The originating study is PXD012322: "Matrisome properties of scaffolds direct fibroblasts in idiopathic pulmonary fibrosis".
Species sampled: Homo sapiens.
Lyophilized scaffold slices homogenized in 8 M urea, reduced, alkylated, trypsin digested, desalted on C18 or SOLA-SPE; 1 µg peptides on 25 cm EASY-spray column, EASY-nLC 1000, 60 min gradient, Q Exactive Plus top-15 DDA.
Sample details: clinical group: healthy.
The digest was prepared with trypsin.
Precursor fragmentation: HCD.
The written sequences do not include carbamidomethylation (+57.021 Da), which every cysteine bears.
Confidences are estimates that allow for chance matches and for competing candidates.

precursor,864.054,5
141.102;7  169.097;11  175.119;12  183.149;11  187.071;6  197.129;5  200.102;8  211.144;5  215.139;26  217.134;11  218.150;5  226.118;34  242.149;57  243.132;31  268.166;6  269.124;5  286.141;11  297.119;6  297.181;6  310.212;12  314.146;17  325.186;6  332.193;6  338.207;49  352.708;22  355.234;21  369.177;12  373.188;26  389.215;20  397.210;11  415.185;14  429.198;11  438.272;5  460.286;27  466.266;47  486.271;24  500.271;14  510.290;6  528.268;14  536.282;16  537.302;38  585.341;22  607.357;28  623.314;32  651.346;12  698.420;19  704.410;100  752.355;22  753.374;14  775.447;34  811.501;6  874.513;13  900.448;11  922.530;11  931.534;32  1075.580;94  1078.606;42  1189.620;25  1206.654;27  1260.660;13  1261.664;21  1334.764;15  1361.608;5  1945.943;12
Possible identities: {"IEEGVPQFLVLISSGKSDDEVDDPAVELKQFGVAPFTIAR": 0.90}
Modified residues: none
Molecular formula: C195H307N47O63
Intensity explained: 59%
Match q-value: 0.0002
Taxon: Homo sapiens
Observed mass: 4315.234 Da
Residues whose order the peaks leave open: I1-E2, E3-G4, P6-Q7, L9-D23, P24-L28, T37-A39
Peak identities:
175.119  y1
460.286  y4
607.357  y5
704.410  y6
352.708  y6^2
775.447  y7
874.513  y8
931.534  y9
466.266  y9^2
1078.606  y10
1206.654  y11
1334.764  y12
922.530  y17^2
243.132  b2
429.198  b4
528.268  b5
753.374  b7
900.448  b8
1189.620  y11-NH3
215.139  a2
500.271  a5
141.102  internal-PA-CO
169.097  internal-PA
187.071  internal-EG
197.129  internal-VP
226.118  internal-PQ
268.166  internal-PAV
286.141  internal-EGV
325.186  internal-VPQ
373.188  internal-PQF
397.210  internal-PAVE
415.185  internal-EEGV
486.271  internal-PQFL
510.290  internal-PAVEL
585.341  internal-PQFLV
698.420  internal-PQFLVL